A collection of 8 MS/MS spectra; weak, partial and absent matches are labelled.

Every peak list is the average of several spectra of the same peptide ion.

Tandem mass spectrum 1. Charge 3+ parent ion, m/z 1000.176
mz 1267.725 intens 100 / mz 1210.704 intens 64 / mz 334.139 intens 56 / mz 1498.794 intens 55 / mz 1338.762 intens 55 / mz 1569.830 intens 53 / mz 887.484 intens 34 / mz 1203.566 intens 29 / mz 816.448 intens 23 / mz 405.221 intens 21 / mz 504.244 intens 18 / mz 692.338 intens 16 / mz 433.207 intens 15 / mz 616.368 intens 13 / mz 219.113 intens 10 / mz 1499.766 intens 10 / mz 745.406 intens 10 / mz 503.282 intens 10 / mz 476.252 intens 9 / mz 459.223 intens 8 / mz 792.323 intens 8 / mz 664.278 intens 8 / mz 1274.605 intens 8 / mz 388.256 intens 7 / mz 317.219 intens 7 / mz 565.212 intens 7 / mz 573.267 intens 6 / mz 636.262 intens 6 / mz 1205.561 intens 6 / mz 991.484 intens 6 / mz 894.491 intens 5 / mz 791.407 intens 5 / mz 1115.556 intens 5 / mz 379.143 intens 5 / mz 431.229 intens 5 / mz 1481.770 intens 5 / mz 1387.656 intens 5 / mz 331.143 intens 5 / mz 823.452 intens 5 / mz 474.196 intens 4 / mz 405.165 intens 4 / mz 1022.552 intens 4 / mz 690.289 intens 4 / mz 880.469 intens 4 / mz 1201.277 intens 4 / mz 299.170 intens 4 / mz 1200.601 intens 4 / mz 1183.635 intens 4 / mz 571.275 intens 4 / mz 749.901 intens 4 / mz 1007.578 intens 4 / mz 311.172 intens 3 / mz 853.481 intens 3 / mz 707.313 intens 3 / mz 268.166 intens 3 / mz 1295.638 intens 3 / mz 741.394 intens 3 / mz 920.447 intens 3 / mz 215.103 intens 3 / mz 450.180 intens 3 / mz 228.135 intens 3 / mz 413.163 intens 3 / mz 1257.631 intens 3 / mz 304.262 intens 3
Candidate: AQASTHGIGK(mmts)FADVAC(cam)AGPLLAAELDALGK
Assignment confidence: 85%
Alternative assignments: nothing close
Mods: methylthio (MMTS) blocking on K10 and carbamidomethylation on C16
Fragment matches: 1267.725 = y13; 1210.704 = y12; 334.139 = int FAD; 1498.794 = y15; 1338.762 = y14; 1569.830 = y16; 887.484 = y9; 816.448 = y8; 433.207 = int FADV; 616.368 = y6; 219.113 = int FA; 1499.766 = precursor(2+); 745.406 = y7; 503.282 = y5; 459.223 = b5; 388.256 = y4; 317.219 = y3; 431.229 = a5; 1481.770 = y15-NH3; 331.143 = int VAC(cam); 749.901 = y15(2+); 268.166 = int GPL; 741.394 = y15-NH3(2+); 215.103 = int DV; 228.135 = int GIG

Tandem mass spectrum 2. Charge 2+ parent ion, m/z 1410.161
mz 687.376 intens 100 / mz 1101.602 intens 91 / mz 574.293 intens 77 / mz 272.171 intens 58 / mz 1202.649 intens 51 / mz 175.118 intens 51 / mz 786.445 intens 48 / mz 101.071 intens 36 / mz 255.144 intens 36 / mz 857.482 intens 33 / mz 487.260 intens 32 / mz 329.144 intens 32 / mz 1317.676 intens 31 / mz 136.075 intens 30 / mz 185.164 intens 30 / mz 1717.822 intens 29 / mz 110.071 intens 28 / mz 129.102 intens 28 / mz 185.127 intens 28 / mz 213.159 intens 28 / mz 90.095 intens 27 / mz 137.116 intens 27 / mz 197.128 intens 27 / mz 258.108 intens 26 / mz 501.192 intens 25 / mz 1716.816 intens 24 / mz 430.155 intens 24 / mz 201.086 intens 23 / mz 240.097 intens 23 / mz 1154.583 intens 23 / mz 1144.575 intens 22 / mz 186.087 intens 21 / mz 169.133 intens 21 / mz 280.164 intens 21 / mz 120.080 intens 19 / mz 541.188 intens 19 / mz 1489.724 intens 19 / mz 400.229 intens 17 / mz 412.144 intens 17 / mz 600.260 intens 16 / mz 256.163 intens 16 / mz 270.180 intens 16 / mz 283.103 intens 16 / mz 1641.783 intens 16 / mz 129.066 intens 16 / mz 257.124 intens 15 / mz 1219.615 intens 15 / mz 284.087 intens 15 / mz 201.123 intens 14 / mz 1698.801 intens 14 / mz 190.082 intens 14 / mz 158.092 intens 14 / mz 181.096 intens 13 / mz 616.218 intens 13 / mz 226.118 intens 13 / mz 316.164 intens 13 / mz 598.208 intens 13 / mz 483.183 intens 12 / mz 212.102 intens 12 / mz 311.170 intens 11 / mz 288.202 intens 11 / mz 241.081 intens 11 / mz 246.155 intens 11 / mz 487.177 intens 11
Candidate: VLGENGQEAVGS(ac)M(ox)GDDTPFAVLSSQPR
Assignment confidence: 99%
Alternative assignments: nothing close
Mods: acetylation on S12 and oxidation on M13
Fragment matches: 687.376 = y6; 1101.602 = y10; 574.293 = y5; 272.171 = y2; 1202.649 = y11; 175.118 = y1; 786.445 = y7; 101.071 = imm Q; 255.144 = y2-NH3; 857.482 = y8; 487.260 = y4; 329.144 = int QEA; 1317.676 = y12; 185.164 = a2; 213.159 = b2; 258.108 = int QE; 201.086 = int EA; 240.097 = int QE-H2O; 186.087 = int GQ; 120.080 = imm F; 1489.724 = y14; 400.229 = y3; 270.180 = b3; 201.123 = int LS; 158.092 = y1-NH3; 226.118 = int QP; 316.164 = int PFA

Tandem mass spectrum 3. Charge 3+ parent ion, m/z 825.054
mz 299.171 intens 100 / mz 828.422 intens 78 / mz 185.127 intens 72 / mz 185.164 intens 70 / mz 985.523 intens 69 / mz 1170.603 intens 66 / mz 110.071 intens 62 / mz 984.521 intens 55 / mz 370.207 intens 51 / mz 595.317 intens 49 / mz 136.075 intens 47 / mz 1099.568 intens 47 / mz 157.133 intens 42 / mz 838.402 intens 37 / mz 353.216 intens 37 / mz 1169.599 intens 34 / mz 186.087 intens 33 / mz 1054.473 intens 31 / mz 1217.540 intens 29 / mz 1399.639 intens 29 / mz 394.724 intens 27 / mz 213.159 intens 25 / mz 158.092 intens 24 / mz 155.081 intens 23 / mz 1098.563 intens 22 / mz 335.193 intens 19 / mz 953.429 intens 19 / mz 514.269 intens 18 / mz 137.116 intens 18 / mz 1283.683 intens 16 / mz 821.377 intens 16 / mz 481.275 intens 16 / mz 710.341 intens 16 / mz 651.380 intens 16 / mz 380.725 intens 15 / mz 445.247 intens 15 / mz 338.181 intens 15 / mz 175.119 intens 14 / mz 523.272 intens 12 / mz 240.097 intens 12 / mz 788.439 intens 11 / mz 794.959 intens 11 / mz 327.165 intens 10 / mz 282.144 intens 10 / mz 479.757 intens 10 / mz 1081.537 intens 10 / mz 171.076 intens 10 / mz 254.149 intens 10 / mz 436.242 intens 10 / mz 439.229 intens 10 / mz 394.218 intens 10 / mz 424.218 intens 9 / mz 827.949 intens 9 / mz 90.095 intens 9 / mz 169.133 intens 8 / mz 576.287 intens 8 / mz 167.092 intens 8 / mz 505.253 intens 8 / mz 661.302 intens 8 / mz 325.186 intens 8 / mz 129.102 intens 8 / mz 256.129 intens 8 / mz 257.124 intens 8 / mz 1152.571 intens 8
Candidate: LVAM(ox)GGIGHTSCLYTDQDNQPAR(+10)
Assignment confidence: 90%
Alternative assignments: nothing close
Mods: oxidation on M4 and a heavy SILAC label on R23
Fragment matches: 185.127 = y1; 185.164 = a2; 110.071 = imm H; 595.317 = y5; 136.075 = imm Y; 838.402 = y7; 353.216 = y3; 1054.473 = y9; 1217.540 = y10; 213.159 = b2; 953.429 = y8; 821.377 = y7-NH3; 481.275 = y4; 710.341 = y6; 651.380 = b8-CH4SO; 788.439 = b9-CH4SO

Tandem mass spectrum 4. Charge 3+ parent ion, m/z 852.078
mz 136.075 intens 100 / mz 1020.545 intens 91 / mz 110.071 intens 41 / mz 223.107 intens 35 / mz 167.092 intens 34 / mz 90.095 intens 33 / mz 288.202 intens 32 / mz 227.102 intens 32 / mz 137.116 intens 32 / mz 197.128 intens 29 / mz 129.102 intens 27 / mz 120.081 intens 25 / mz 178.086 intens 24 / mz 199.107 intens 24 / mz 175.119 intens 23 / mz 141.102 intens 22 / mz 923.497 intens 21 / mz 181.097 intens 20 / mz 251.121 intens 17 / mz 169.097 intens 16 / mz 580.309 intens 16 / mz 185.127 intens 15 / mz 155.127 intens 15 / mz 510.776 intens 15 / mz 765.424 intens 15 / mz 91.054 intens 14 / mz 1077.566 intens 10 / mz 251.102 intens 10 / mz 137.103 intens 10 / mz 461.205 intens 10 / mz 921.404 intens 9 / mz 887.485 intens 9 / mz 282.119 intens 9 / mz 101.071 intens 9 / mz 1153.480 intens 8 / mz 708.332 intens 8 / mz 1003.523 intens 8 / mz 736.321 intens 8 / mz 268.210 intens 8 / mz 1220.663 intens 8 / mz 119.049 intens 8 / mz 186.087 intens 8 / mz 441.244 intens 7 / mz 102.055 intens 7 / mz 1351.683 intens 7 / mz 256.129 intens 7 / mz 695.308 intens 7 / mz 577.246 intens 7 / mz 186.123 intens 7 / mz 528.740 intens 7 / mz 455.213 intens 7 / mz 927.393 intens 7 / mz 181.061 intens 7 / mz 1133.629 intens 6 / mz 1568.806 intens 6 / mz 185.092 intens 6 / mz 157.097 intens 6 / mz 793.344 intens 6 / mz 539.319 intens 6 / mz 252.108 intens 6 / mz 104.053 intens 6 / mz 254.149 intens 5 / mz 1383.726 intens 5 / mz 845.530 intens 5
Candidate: YSPELDSH(cam)GQYSLPASGKYELR
Assignment confidence: 65%
Alternative assignments: YSPE(cam)LDSHGQYSLPASGKYELR (15%); YSPELD(cam)SHGQYSLPASGKYELR (15%)
Fragment matches under the best match: 136.075 = imm Y; 1020.545 = y9; 110.071 = imm H; 223.107 = a2; 288.202 = y2; 227.102 = int PE; 199.107 = int PE-CO; 175.119 = y1; 141.102 = int PA-CO; 923.497 = y8; 169.097 = int PA; 580.309 = y4; 510.776 = y9(2+); 765.424 = y6; 251.102 = b2; 282.119 = int SH(cam); 101.071 = imm Q; 1153.480 = b10-H2O; 1003.523 = y9-NH3; 736.321 = int PELDSH(cam); 1220.663 = y11; 186.087 = int GQ; 441.244 = int PASGK; 102.055 = imm E; 256.129 = int PAS; 577.246 = b10-H2O(2+); 186.123 = int GK; 455.213 = int PELD; 1133.629 = y10; 1568.806 = y14; 185.092 = int SP; 157.097 = int SP-CO; 252.108 = int H(cam)G; 1383.726 = y12

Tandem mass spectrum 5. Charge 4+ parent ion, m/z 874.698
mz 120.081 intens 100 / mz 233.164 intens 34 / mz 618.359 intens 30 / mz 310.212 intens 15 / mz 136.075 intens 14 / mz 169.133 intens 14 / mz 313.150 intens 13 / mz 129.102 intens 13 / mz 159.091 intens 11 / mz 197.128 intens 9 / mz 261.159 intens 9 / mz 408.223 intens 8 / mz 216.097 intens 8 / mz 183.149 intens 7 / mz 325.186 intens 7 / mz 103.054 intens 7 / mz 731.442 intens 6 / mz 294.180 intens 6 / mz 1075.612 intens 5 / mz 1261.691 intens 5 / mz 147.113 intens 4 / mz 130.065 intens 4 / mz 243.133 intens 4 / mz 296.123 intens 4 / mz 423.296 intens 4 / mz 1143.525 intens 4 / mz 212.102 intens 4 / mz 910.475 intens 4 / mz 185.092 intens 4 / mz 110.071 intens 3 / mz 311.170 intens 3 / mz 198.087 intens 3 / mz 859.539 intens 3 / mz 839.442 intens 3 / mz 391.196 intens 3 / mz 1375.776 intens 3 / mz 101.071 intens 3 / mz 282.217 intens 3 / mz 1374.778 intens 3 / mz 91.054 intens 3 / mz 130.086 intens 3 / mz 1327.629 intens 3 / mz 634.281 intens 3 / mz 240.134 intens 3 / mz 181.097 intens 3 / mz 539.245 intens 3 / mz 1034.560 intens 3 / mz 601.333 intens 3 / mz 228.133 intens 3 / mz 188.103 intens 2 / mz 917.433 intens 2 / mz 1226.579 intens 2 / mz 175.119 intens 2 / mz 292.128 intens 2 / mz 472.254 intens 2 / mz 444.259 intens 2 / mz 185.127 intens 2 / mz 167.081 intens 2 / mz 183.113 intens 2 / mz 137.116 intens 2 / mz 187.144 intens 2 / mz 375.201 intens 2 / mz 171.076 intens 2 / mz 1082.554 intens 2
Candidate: FLNTLYTMGPS(gg)PEPNMTILWSEKLPLNFK
Assignment confidence: 90%
Alternative assignments: nothing close
Mods: a diglycine remnant of ubiquitin on S11
Fragment matches: 120.081 = imm F; 233.164 = a2; 618.359 = y5; 136.075 = imm Y; 129.102 = y1-H2O; 159.091 = imm W; 261.159 = b2; 408.223 = y3; 216.097 = int NT; 325.186 = int PLN; 731.442 = y6; 294.180 = y2; 1075.612 = y9; 1261.691 = y10; 147.113 = y1; 212.102 = int PN; 198.087 = int NT-H2O; 859.539 = y7; 391.196 = y3-NH3; 1375.776 = y11 M+1; 1374.778 = y11; 130.086 = y1-NH3; 601.333 = y5-NH3; 228.133 = int LN; 188.103 = int NT-CO; 472.254 = int PLNF; 375.201 = b3

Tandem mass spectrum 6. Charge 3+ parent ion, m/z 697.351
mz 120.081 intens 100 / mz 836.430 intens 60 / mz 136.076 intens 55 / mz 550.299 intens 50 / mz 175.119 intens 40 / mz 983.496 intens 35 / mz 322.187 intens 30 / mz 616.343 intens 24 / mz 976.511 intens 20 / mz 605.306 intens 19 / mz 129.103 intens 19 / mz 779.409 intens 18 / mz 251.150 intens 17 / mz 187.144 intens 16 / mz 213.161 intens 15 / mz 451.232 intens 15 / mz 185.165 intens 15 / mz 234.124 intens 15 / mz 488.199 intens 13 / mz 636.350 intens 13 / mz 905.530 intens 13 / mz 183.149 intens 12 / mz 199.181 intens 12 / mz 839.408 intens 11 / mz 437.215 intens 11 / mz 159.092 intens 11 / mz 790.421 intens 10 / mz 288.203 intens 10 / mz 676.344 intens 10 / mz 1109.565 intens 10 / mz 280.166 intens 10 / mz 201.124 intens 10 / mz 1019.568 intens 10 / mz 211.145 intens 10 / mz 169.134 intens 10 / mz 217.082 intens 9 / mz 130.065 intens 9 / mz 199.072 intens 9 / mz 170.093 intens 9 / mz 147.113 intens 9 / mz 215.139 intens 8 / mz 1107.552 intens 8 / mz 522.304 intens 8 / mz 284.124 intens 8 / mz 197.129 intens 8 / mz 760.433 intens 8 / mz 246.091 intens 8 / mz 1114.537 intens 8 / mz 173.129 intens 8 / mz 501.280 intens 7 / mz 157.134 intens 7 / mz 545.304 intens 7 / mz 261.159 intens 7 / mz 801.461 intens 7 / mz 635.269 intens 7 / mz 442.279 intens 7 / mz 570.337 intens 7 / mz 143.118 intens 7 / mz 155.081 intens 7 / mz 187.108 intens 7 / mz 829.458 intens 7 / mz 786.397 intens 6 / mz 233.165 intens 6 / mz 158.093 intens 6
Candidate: IHAEVPLSEMFGYAT(fo)QLR
Assignment confidence: 99%
Alternative assignments: nothing close
Mods: formylation on T15
Fragment matches: 120.081 = imm F; 836.430 = y7; 136.076 = imm Y; 550.299 = b5; 175.119 = y1; 983.496 = y8; 322.187 = b3; 616.343 = y5; 976.511 = b9; 779.409 = y6; 251.150 = b2; 451.232 = b4; 183.149 = int PL-CO; 437.215 = int HAEV; 288.203 = y2; 201.124 = int LS; 211.145 = int PL; 169.134 = int VP-CO; 217.082 = int SE; 199.072 = int SE-H2O; 1107.552 = b10; 522.304 = a5; 197.129 = int VP; 760.433 = b7; 1114.537 = y9; 173.129 = int LS-CO; 545.304 = y4; 829.458 = b8-H2O; 158.093 = y1-NH3

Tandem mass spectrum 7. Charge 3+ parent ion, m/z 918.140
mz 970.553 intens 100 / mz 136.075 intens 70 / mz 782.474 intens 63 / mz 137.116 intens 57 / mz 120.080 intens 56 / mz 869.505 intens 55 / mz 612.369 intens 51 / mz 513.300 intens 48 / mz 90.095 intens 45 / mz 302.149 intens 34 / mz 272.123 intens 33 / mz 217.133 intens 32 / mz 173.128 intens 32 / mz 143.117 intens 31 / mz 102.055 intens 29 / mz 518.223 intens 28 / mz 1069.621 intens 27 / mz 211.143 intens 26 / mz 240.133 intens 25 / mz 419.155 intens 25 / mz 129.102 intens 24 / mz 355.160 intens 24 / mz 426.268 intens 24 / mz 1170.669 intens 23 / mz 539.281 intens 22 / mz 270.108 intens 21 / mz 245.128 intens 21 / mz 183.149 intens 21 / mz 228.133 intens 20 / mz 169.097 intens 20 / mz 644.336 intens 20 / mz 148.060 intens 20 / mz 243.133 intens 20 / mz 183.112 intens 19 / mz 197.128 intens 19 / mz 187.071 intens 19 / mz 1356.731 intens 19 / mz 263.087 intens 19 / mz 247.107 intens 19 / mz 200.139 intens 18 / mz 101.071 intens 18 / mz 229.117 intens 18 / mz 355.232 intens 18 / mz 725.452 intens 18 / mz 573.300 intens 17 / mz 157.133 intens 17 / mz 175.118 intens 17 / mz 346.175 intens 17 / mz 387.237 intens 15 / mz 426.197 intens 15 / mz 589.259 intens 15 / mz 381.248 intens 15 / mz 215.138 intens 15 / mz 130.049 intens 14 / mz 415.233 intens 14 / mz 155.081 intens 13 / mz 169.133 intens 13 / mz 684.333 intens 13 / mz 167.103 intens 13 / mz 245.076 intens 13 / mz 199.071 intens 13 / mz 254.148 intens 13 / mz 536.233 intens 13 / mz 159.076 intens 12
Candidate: VGDYTVAIGNPF(deam)GLGETVTSGIVSALGR(cit)
Assignment confidence: 60%
Alternative assignments: M(ox)STVTITDLARENVRNLTPYQSAR (10%)
Fragment matches under the best match: 136.075 = imm Y; 120.080 = imm F; 272.123 = b3; 102.055 = imm E; 518.223 = b5-H2O; 129.102 = a2; 387.237 = y8(2+); 536.233 = b5; 159.076 = y1-NH3

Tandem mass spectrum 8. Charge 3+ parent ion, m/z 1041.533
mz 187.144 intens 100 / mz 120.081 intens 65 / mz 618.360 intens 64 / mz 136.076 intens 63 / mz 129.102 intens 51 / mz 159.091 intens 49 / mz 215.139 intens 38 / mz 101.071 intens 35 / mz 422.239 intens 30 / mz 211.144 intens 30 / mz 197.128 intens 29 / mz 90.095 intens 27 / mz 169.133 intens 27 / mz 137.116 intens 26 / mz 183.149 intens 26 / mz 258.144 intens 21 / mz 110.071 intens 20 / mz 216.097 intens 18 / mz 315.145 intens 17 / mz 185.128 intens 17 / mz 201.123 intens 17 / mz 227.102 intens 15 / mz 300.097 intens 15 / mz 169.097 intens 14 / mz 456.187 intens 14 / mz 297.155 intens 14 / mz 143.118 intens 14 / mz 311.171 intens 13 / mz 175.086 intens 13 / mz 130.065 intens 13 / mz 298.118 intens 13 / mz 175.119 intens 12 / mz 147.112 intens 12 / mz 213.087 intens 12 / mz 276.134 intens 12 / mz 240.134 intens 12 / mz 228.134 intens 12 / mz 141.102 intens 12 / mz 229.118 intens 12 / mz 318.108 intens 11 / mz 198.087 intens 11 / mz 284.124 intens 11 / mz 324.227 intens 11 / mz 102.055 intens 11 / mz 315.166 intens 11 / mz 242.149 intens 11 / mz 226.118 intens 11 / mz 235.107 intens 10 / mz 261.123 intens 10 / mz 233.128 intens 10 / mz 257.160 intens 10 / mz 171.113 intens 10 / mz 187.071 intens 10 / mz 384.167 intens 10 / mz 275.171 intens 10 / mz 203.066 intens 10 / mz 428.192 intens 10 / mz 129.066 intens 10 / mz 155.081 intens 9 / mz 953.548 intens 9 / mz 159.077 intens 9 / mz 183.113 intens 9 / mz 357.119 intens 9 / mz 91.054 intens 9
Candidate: TLSDWDGVWQ(ox)SVYPLLQSGKLDPVFQK
Assignment confidence: 60%
Alternative assignments: nothing close
Fragment matches: 187.144 = a2; 120.081 = imm F; 618.360 = y5; 136.076 = imm Y; 129.102 = y1-H2O; 159.091 = imm W; 215.139 = b2; 101.071 = imm Q; 422.239 = y3; 197.128 = b2-H2O; 258.144 = y2-NH3; 147.112 = y1; 324.227 = int PLL; 257.160 = y2-H2O; 275.171 = y2

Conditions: The analysed material came from Escherichia coli. Which fragmentation method? HCD.